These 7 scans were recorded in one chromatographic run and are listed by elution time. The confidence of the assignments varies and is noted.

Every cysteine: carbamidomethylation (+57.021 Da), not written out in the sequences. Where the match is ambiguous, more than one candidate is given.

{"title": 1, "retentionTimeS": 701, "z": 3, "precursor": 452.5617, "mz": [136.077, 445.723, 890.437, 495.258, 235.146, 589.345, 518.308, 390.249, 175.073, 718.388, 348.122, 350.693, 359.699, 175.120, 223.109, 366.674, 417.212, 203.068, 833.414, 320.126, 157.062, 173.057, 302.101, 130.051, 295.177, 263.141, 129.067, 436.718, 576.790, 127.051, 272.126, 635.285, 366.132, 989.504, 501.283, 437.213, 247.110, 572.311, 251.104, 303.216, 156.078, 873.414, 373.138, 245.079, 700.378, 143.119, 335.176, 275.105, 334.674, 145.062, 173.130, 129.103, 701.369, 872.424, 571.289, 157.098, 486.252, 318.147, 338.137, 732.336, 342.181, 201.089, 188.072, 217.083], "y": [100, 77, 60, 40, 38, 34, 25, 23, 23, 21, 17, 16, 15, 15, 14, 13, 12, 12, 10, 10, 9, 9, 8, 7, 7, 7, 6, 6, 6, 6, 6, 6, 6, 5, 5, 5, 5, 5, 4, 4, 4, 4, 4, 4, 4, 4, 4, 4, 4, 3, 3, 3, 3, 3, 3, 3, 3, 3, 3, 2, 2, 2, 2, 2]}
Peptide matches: none found

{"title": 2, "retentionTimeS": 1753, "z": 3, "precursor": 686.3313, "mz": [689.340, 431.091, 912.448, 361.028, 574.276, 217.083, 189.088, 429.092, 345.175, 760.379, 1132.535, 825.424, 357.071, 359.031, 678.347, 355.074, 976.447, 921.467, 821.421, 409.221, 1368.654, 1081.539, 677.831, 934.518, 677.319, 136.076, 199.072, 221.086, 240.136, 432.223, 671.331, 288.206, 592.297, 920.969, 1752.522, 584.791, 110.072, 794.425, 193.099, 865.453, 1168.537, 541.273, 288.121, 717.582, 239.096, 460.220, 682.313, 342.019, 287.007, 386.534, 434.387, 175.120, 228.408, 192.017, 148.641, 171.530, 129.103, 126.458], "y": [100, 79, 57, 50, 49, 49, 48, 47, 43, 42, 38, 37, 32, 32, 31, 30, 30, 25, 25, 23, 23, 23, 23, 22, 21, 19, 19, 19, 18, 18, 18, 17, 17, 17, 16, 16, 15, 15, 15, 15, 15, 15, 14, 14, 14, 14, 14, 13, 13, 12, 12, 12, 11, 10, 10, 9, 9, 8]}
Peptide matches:
#1 SEASLHPVLM(ox)SEAPW(ox)NTR (70%)
Peak annotations:
  110.072 immonium H
  175.120 y_1
  189.088 a_2
  199.072 b_2-H2O
  217.083 b_2
  288.121 b_3
  345.175 y_5++
  409.221 internal ASLH
  541.273 b_10++
  574.276 y_4-H2O
  584.791 b_11++
  671.331 y_5-H2O
  689.340 y_5
  760.379 y_6
  821.421 b_8
  912.448 y_16-NH3++
  920.969 y_16++
  921.467 y_16++ isotope
  976.447 y_8
  1081.539 b_10
  1368.654 b_13

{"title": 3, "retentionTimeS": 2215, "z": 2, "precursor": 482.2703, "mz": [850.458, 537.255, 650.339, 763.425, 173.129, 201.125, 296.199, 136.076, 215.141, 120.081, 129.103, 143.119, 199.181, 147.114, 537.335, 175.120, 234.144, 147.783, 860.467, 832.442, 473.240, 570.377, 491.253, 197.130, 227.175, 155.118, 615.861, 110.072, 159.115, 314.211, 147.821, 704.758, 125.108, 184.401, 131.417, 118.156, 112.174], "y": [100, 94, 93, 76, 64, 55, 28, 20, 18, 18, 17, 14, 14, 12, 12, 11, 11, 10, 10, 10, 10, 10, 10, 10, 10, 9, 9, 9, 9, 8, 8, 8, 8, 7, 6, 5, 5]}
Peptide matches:
#1 LSLLS(fo)STSK (30%)
#2 LSLLSS(fo)TSK (30%)
#3 LSLLSST(fo)SK (15%)
#4 LSLLSSTS(fo)K (5%)
Peak annotations (best match):
  129.103 y_1-H2O
  147.114 y_1
  173.129 a_2
  199.181 internal LL-CO
  201.125 b_2
  227.175 internal LL
  234.144 y_2
  296.199 b_3-H2O
  314.211 b_3
  537.255 y_5
  650.339 y_6
  763.425 y_7
  832.442 y_8-H2O
  850.458 y_8

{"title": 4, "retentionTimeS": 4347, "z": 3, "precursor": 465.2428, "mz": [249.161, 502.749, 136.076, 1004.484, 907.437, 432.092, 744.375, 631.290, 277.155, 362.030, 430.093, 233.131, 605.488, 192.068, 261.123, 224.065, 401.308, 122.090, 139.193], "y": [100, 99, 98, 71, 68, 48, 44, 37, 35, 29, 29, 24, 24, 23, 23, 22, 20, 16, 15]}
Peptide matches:
#1 IYLPYLHEW(diox)K (80%)
Peak annotations:
  136.076 immonium Y
  233.131 internal PY-CO
  249.161 a_2
  261.123 internal PY
  277.155 b_2
  502.749 y_7++
  631.290 y_4
  744.375 y_5
  907.437 y_6
  1004.484 y_7

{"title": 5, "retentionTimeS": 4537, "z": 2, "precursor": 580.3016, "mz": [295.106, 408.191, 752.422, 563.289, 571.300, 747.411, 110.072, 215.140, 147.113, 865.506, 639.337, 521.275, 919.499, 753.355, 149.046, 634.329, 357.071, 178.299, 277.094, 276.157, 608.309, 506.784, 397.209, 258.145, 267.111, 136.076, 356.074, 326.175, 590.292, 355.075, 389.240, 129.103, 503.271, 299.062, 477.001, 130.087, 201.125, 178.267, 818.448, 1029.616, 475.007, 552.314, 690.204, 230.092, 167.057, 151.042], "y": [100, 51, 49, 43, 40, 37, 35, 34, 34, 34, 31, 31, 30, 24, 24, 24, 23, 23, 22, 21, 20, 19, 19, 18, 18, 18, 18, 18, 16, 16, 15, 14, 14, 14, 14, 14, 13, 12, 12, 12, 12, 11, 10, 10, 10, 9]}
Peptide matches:
#1 (fo)-EHLLSYLEK (90%)
Modified residues: formylation on the N-terminus | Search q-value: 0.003
Peak annotations:
  110.072 immonium H
  129.103 y_1-H2O
  130.087 y_1-NH3
  136.076 immonium Y
  147.113 y_1
  201.125 internal LS
  258.145 y_2-H2O
  267.111 a_2
  276.157 y_2
  277.094 b_2-H2O
  295.106 b_2
  389.240 y_3
  408.191 b_3
  521.275 b_4
  571.300 parent-H2O++
  590.292 b_5-H2O
  608.309 b_5
  639.337 y_5
  752.422 y_6
  753.355 b_6-H2O
  865.506 y_7

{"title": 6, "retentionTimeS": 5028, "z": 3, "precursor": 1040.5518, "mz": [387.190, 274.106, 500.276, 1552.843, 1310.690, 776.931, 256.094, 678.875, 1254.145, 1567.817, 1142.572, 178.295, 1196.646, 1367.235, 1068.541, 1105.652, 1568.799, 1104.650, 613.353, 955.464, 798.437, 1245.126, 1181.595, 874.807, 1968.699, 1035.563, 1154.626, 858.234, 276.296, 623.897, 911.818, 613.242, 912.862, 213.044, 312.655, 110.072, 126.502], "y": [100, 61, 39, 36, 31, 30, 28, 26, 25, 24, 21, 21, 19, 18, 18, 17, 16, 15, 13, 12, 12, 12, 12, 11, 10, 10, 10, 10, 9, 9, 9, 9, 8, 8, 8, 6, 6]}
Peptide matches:
#1 (fo)-STGLILDSGATHTTAIPVHDGYVLQQGIVK (35%)
Peak annotations:
  110.072 immonium H
  256.094 b_3-H2O
  274.106 b_3
  387.190 b_4
  500.276 b_5
  613.353 b_6
  678.875 y_12++
  776.931 y_14++
  1104.650 y_10
  1105.652 y_10 isotope
  1181.595 b_12
  1196.646 y_23++
  1245.126 y_24-H2O++
  1254.145 y_24++
  1310.690 y_25++
  1367.235 y_26++
  1552.843 y_14
  1567.817 b_16

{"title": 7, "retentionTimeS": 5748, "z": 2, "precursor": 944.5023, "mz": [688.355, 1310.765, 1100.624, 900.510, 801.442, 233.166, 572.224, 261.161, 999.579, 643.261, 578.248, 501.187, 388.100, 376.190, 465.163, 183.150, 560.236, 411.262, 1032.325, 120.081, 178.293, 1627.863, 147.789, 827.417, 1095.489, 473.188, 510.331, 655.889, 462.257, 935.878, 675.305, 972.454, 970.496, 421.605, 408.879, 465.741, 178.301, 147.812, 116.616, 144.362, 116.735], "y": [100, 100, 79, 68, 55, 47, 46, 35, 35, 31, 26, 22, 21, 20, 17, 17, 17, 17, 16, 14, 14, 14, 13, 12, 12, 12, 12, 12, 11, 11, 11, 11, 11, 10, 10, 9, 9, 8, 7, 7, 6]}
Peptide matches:
#1 LFDSDPITVTVPVE(me)VSR (35%)
Peak annotations:
  120.081 immonium F
  233.166 a_2
  261.161 b_2
  376.190 b_3
  411.262 internal PITV
  465.163 internal FDSD
  560.236 b_5-H2O
  578.248 b_5
  655.889 y_12++
  675.305 b_6
  900.510 y_8
  970.496 b_9-H2O
  999.579 y_9
  1100.624 y_10
  1310.765 y_12
  1627.863 y_15

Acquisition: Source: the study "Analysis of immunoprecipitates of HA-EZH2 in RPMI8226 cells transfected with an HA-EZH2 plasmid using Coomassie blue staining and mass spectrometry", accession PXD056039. Sample species: Homo sapiens. The sample: strain: RPMI8226; material: myeloma cell line immunoprecipitate; genotype: transfected with HA-EZH2 plasmid; treatment: anti-HA immunoprecipitation (bait HA-EZH2); extract: anti-HA immunoprecipitate, SDS-PAGE gel band, trypsin digest. The sample was digested using trypsin. Instrument: LTQ Orbitrap, HCD.